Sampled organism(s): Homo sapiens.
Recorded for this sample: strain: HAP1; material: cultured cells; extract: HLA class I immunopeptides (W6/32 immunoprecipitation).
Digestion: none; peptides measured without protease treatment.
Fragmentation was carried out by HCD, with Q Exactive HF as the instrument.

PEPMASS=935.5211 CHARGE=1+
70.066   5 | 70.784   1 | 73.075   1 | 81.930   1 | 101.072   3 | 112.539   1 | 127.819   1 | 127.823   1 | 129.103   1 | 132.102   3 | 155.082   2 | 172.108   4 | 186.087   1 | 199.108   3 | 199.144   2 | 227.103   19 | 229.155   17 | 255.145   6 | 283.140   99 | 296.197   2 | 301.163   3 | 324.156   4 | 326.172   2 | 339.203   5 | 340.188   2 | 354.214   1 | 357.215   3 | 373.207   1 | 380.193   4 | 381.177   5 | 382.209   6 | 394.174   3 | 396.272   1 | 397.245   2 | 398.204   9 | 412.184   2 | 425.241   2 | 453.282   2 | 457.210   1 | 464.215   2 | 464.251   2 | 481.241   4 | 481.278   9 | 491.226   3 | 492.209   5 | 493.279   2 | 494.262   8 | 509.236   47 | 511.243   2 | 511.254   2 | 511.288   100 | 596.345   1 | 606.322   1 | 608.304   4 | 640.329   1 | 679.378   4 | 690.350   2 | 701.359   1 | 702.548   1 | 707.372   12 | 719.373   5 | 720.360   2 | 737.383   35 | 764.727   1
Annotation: immonium P = 70.066, immonium Q = 101.072, y1 = 132.102, int. PG = 155.082, int. GQ = 186.087, int. PE-CO = 199.108, b2 = 199.144, int. PE = 227.103, y2 = 229.155, int. PGQ = 283.140, b3 = 296.197, int. PEP = 324.156, int. VPE = 326.172, y3-H2O = 339.203, y3 = 357.215, int. PGQP = 380.193, int. PEPG = 381.177, a4 = 397.245, int. EPGQ = 412.184, b4 = 425.241, y5-NH3 = 494.262, int. PEPGQ = 509.236, y5 = 511.288, y6 = 640.329, a7 = 679.378, b7-NH3 = 690.350, b7 = 707.372, y7-H2O = 719.373, y7-NH3 = 720.360, y7 = 737.383
Sequence: VVPEPGQPL, probability 0.99
Mods: none | Molecular formula: C43H70N10O13 | Mass error: +1.5 ppm | Share of listed intensity explained: 82% | Backbone bonds with an ion: 6 of 8 | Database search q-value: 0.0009 | Protein match: Cleavage and polyadenylation specificity factor subunit 1 (CPSF1, Q10570) | Stretches of unproven order: P5-G6